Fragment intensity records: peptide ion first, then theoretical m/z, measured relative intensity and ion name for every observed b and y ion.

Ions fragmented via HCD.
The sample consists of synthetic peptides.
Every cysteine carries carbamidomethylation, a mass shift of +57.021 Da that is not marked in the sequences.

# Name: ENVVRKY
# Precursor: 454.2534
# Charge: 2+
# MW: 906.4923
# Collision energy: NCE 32
m/z 182.0812 I 34 = y1
m/z 244.0928 I 33 = b2
m/z 283.1765 I 2 = y4²⁺
m/z 310.1761 I 11 = y2
m/z 332.7107 I 9 = y5²⁺
m/z 343.1612 I 3 = b3
m/z 363.7165 I 18 = b6²⁺
m/z 389.7321 I 10 = y6²⁺
m/z 466.2773 I 46 = y3
m/z 565.3456 I 100 = y4
m/z 598.3307 I 6 = b5
m/z 664.4141 I 66 = y5
m/z 726.4257 I 16 = b6
m/z 778.4570 I 19 = y6

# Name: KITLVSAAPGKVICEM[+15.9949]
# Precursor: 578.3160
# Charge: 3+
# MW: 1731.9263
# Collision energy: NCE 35
m/z 166.0532 I 100 = y1
m/z 242.1863 I 6 = b2
m/z 278.1969 I 2 = b5²⁺
m/z 295.0958 I 18 = y2
m/z 321.7129 I 7 = b6²⁺
m/z 343.2340 I 6 = b3
m/z 357.2314 I 2 = b7²⁺
m/z 455.1265 I 32 = y3
m/z 456.3181 I 17 = b4
m/z 475.2277 I 73 = y8²⁺
m/z 510.7463 I 3 = y9²⁺
m/z 555.3865 I 15 = b5
m/z 568.2106 I 8 = y4
m/z 583.3688 I 4 = b12²⁺
m/z 642.4185 I 17 = b6
m/z 667.2789 I 1 = y5
m/z 713.4556 I 34 = b7
m/z 784.4927 I 12 = b8
m/z 795.3739 I 2 = y6
m/z 852.3954 I 9 = y7
m/z 949.4482 I 39 = y8
m/z 1020.4853 I 2 = y9

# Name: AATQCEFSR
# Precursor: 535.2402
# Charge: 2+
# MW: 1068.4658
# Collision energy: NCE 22
m/z 143.0815 I 13 = b2
m/z 175.1190 I 3 = y1
m/z 244.1292 I 10 = b3
m/z 262.1510 I 8 = y2
m/z 372.1878 I 5 = b4
m/z 409.2194 I 8 = y3
m/z 413.6793 I 13 = y6²⁺
m/z 464.2031 I 100 = y7²⁺
m/z 499.7216 I 13 = y8²⁺
m/z 532.2184 I 3 = b5
m/z 538.2620 I 12 = y4
m/z 661.2610 I 2 = b6
m/z 698.2927 I 40 = y5
m/z 808.3294 I 2 = b7
m/z 826.3512 I 16 = y6
m/z 927.3989 I 17 = y7

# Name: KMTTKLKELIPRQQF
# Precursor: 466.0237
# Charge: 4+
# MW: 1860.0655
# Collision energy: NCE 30
m/z 166.0863 I 67 = y1
m/z 260.1427 I 6 = b2
m/z 338.1823 I 16 = y5²⁺
m/z 358.5511 I 4 = b9³⁺
m/z 361.1904 I 2 = b3
m/z 396.2458 I 5 = b10³⁺
m/z 416.2597 I 7 = b7²⁺
m/z 462.2381 I 4 = b4
m/z 467.2855 I 5 = y11³⁺
m/z 480.6304 I 6 = b12³⁺
m/z 480.7810 I 12 = b8²⁺
m/z 523.3166 I 34 = b13³⁺
m/z 537.3230 I 73 = b9²⁺
m/z 566.0028 I 24 = b14³⁺
m/z 578.3045 I 7 = y4
m/z 590.3331 I 6 = b5
m/z 593.8651 I 23 = b10²⁺
m/z 675.3573 I 100 = y5
m/z 703.4171 I 5 = b6
m/z 720.4420 I 6 = b12²⁺
m/z 784.4713 I 7 = b13²⁺
m/z 831.5121 I 2 = b7

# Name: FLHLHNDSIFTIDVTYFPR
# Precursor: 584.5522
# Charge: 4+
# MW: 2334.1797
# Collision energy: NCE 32
m/z 175.1190 I 12 = y1
m/z 261.1598 I 6 = b2
m/z 272.1717 I 21 = y2
m/z 291.6554 I 4 = y4²⁺
m/z 342.1792 I 4 = y5²⁺
m/z 398.2187 I 4 = b3
m/z 419.2401 I 52 = y3
m/z 439.2194 I 6 = b7²⁺
m/z 449.2269 I 3 = y7²⁺
m/z 482.7354 I 31 = b8²⁺
m/z 539.2775 I 33 = b9²⁺
m/z 582.3035 I 90 = y4
m/z 612.8116 I 40 = b10²⁺
m/z 648.3616 I 5 = b5
m/z 663.3355 I 38 = b11²⁺
m/z 683.3511 I 100 = y5
m/z 719.8775 I 3 = b12²⁺
m/z 777.3910 I 29 = b13²⁺
m/z 782.4196 I 15 = y6
m/z 826.9252 I 3 = b14²⁺
m/z 877.4315 I 5 = b7
m/z 897.4465 I 34 = y7
m/z 964.4636 I 23 = b8
m/z 1077.5476 I 26 = b9
m/z 1224.6160 I 12 = b10

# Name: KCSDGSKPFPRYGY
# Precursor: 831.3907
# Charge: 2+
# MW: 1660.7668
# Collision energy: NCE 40
m/z 182.0812 I 4 = y1
m/z 239.1026 I 2 = y2
m/z 289.1329 I 12 = b2
m/z 376.1649 I 5 = b3
m/z 402.1660 I 4 = y3
m/z 491.1919 I 8 = b4
m/z 558.2671 I 3 = y4
m/z 635.2454 I 3 = b6
m/z 655.3198 I 33 = y5
m/z 763.3403 I 3 = b7
m/z 802.3882 I 12 = y6
m/z 899.4410 I 100 = y7
m/z 1027.5360 I 11 = y8
m/z 1114.5680 I 9 = y9
m/z 1171.5895 I 32 = y10
m/z 1286.6165 I 7 = y11
m/z 1373.6484 I 11 = y12
m/z 1533.6791 I 3 = y13

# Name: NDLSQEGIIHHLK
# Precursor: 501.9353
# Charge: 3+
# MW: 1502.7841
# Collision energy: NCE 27
m/z 147.1128 I 6 = y1
m/z 230.0771 I 28 = b2
m/z 260.1969 I 4 = y2
m/z 324.2030 I 4 = y5²⁺
m/z 343.1612 I 11 = b3
m/z 397.2558 I 8 = y3
m/z 409.2558 I 6 = y7²⁺
m/z 473.7771 I 9 = y8²⁺
m/z 534.3147 I 10 = y4
m/z 537.8063 I 15 = y9²⁺
m/z 581.3224 I 100 = y10²⁺
m/z 637.8644 I 63 = y11²⁺
m/z 647.3987 I 13 = y5
m/z 695.3779 I 21 = y12²⁺
m/z 817.5043 I 12 = y7
m/z 946.5469 I 10 = y8
m/z 1074.6055 I 1 = y9

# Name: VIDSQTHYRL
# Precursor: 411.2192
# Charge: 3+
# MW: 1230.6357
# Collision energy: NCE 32
m/z 132.1019 I 8 = y1
m/z 213.1598 I 9 = b2
m/z 288.2030 I 36 = y2
m/z 294.6663 I 17 = y4²⁺
m/z 345.1901 I 16 = y5²⁺
m/z 409.2194 I 5 = y6²⁺
m/z 451.2664 I 65 = y3
m/z 452.7354 I 41 = y7²⁺
m/z 510.2489 I 74 = y8²⁺
m/z 566.7909 I 18 = y9²⁺
m/z 588.3253 I 80 = y4
m/z 689.3729 I 100 = y5
m/z 817.4315 I 25 = y6
m/z 904.4636 I 32 = y7
m/z 1019.4905 I 31 = y8

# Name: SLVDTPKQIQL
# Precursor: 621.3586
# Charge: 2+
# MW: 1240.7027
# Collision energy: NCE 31
m/z 132.1019 I 13 = y1
m/z 201.1234 I 100 = b2
m/z 260.1605 I 16 = y2
m/z 300.1918 I 14 = b3
m/z 373.2445 I 2 = y3
m/z 414.2529 I 2 = y7²⁺
m/z 415.2187 I 5 = b4
m/z 435.2400 I 5 = b8²⁺
m/z 501.3031 I 2 = y4
m/z 516.2664 I 9 = b5
m/z 555.8113 I 1 = b10²⁺
m/z 629.3981 I 3 = y5
m/z 726.4509 I 45 = y6
m/z 741.4141 I 7 = b7
m/z 827.4985 I 16 = y7
m/z 869.4727 I 49 = b8
m/z 942.5255 I 29 = y8
m/z 982.5568 I 41 = b9
m/z 1041.5939 I 21 = y9
m/z 1110.6154 I 6 = b10

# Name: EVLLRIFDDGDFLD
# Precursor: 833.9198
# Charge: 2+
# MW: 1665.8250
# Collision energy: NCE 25
m/z 229.1183 I 24 = b2
m/z 247.1288 I 93 = y2
m/z 342.2024 I 11 = b3
m/z 394.1973 I 11 = y3
m/z 611.3875 I 18 = b5
m/z 637.3248 I 45 = b11²⁺
m/z 681.2726 I 8 = y6
m/z 710.8590 I 43 = b12²⁺
m/z 724.4716 I 18 = b6
m/z 796.2996 I 8 = y7
m/z 871.5400 I 31 = b7
m/z 986.5670 I 15 = b8
m/z 1101.5939 I 15 = b9
m/z 1273.6423 I 100 = b11
m/z 1420.7107 I 92 = b12

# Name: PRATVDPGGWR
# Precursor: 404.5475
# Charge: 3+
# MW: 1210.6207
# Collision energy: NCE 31
m/z 175.1190 I 13 = y1
m/z 213.6266 I 7 = b4²⁺
m/z 254.1611 I 11 = b2
m/z 286.6506 I 54 = y5²⁺
m/z 320.6743 I 15 = b6²⁺
m/z 325.1983 I 3 = b3
m/z 344.1641 I 4 = y6²⁺
m/z 361.1983 I 3 = y2
m/z 418.2197 I 21 = y3
m/z 426.2459 I 50 = b4
m/z 475.2412 I 100 = y4
m/z 525.3143 I 21 = b5
m/z 572.2939 I 88 = y5
m/z 640.3413 I 62 = b6
m/z 687.3209 I 2 = y6